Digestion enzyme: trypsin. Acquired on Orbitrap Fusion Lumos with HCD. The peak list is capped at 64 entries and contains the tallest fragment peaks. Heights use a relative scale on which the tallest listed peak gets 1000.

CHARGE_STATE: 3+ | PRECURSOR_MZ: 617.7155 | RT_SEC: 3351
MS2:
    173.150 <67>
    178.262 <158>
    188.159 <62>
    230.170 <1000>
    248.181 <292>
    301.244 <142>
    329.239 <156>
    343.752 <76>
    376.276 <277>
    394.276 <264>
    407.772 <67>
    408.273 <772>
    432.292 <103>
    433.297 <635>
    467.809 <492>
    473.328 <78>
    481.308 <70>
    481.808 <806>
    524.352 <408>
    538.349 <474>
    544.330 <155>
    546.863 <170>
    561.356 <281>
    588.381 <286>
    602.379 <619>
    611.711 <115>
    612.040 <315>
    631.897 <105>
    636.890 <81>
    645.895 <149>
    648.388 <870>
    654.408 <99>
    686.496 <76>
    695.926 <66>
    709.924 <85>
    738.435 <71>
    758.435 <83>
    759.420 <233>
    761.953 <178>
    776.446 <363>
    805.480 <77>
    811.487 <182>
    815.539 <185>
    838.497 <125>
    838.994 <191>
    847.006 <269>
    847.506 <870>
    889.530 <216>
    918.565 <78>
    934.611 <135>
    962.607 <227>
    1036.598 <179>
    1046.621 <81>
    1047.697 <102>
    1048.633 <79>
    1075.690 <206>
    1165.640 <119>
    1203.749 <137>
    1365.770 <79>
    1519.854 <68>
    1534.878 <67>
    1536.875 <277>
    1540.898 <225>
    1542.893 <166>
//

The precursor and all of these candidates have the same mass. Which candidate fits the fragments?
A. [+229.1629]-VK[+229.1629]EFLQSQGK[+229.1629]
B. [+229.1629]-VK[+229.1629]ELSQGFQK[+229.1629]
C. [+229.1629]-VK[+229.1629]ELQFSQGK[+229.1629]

Which one? A, [+229.1629]-VK[+229.1629]EFLQSQGK[+229.1629]. Series b and y, matched ions: 23 for A, 10 for B and 17 for C.

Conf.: 99%
Fragment assignments: y1 = 376.276, y2 = 433.297, y3 = 561.356, y4 = 648.388, y5 = 776.446, y6 = 889.530, y7 = 1036.598, y8 = 1165.640, y9 2+ = 761.953, b1 = 329.239, b2 = 686.496, b2 2+ = 343.752, b3 = 815.539, b3 2+ = 408.273, b4 = 962.607, b4 2+ = 481.808, b5 = 1075.690, b5 2+ = 538.349, b6 = 1203.749, b6 2+ = 602.379, b7 2+ = 645.895, b8 2+ = 709.924, b9 2+ = 738.435, y3-NH3 = 544.330, y5-H2O = 758.435, y5-NH3 = 759.420, b7-H2O 2+ = 636.890, a1 = 301.244, a4 = 934.611, a5 = 1047.697, p-H2O 3+ = 611.711, p-NH3 3+ = 612.040, intact tag = 230.170